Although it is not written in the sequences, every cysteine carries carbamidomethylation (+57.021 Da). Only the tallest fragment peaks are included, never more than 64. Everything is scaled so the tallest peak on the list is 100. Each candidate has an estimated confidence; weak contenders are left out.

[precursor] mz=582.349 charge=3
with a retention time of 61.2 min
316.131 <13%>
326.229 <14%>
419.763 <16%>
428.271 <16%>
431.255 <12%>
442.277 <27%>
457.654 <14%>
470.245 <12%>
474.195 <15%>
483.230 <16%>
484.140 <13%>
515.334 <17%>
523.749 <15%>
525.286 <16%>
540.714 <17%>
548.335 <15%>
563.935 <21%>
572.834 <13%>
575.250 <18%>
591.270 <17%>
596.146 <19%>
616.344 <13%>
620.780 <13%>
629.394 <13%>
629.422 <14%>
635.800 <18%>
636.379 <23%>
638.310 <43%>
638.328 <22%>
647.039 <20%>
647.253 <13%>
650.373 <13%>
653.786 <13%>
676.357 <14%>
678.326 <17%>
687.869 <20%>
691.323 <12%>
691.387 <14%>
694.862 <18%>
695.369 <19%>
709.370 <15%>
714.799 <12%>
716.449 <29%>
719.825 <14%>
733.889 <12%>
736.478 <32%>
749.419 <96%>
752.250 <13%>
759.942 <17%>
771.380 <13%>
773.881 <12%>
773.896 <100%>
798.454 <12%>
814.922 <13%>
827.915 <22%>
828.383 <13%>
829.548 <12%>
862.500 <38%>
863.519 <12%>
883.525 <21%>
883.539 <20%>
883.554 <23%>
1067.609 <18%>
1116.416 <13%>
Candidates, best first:
1. ILKPGGIGFINFIDIK, 0.90
Modified residues: none; Elemental formula: C85H137N19O20; Monoisotopic mass: 1744.0287 Da; Backbone bonds with an ion: 4 of 15; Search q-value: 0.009; Protein: Ubiquinone biosynthesis O-methyltransferase, mitochondrial (NEF87_001614, A0ABY6HS85); Protein positions: 116-131; Taxon: Candidatus Lokiarchaeum; Precursor neutral mass: 1744.025 Da; Order taken from the database: K3-G8, N11-K16
Ion assignments:
m/z 442.277: b9^2
m/z 525.286: y9-17^2
m/z 736.478: b8
m/z 749.419: y6
m/z 759.942: y14^2
m/z 862.500: y7
m/z 883.539: b9

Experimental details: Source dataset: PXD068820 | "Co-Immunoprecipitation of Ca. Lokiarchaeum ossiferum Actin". This sample is of Candidatus Lokiarchaeum ossiferum origin. Conditions of this sample: material: formaldehyde-crosslinked cell lysate; treatment: IgG beads (control); extract: immunoprecipitation, on-bead digest. The protease here was trypsin. Acquisition instrument: timsTOF HT.